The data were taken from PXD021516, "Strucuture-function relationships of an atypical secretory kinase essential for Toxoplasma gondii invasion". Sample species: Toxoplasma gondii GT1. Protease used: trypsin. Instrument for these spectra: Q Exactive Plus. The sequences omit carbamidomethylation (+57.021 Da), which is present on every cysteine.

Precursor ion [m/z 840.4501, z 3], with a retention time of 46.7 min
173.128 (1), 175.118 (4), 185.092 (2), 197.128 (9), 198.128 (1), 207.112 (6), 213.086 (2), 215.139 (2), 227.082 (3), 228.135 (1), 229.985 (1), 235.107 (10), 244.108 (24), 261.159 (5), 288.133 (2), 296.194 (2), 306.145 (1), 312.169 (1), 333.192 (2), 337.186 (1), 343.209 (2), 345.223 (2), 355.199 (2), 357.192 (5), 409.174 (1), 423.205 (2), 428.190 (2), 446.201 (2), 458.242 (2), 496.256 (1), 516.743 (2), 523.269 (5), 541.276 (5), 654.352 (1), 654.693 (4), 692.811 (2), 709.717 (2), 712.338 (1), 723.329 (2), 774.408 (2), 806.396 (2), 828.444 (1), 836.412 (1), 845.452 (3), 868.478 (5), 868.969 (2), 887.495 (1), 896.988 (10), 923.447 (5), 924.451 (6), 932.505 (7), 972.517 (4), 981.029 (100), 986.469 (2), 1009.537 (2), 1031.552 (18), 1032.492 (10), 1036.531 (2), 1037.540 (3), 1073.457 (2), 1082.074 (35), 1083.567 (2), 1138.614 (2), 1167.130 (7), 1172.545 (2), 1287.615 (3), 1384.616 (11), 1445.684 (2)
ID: WGITTPAGPVRPQEAAGSVVAEAVR
How sure: 0.99
Competing matches: none close
Mods: none
Elemental formula: C111H179N33O34
Calculated mass: 2518.3292 Da
Precursor error: -0.3 ppm
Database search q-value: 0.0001
Source protein: Uncharacterized protein (TGGT1_225540, S7UX33)
Residues: 116-140
Residues whose order the peaks leave open: P9-A16, G17-E22, A23-V24
Identified fragments: 175.118 y1 | 197.128 internal-PV | 215.139 internal-IT | 244.108 b2 | 345.223 y3 | 357.192 b3 | 458.242 b4 | 541.276 b5-H2O | 868.478 y17 2+ | 887.495 y9 | 896.988 y18 2+ | 932.505 y19 2+ | 972.517 y20-NH3 2+ | 981.029 y20 2+ | 1031.552 y21 2+ | 1082.074 y22 2+ | 1138.614 y23 2+ | 1167.130 y24 2+